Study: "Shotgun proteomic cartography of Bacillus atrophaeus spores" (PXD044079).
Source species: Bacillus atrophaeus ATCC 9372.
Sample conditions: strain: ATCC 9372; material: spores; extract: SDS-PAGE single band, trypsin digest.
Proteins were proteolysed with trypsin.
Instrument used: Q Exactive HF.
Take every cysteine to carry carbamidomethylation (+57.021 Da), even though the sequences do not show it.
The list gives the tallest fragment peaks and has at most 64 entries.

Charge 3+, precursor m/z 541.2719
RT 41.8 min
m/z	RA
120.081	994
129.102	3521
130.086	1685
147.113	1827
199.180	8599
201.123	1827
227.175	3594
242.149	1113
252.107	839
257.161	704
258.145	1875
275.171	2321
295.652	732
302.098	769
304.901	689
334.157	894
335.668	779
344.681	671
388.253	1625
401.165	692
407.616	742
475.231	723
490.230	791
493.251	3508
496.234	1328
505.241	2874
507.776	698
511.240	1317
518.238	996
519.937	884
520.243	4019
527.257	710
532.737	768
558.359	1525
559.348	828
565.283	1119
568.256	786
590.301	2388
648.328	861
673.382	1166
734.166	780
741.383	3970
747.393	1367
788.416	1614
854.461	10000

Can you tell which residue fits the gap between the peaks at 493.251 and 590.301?
Observed difference: 97.050. Matching residue: proline (P). Residue mass: 97.053.

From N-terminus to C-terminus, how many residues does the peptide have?
The peptide is 15 residues long.

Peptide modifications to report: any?
Yes. Modification entry: oxidation on M8.

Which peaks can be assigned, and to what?
147.113 is y(1) +K | 275.171 is y(2) +Q | 388.253 is y(3) +I | 558.359 is y(5) +AV | 673.382 is y(6) +D | 788.416 is y(7) +D | 565.283 is y(10)++ +PPM(+15.99) | 242.149 is b(3) +AGL | 493.251 is b(5) +HN | 590.301 is b(6) +P | 295.652 is b(6)++ | 532.737 is b(10)++ | 568.256 is b(11)++ +A | 129.102 is y(1)-H2O | 130.086 is y(1)-NH3 | 257.161 is y(2)-H2O | 258.145 is y(2)-NH3 | 335.668 is b(7)-NH3++ | 519.937 is p-CH4SO+++ | 302.098 is internal DDA | 401.165 is internal DDAV

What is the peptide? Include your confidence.
AGLHNPPM(+15.99)DDAVIQK
Probability: 0.99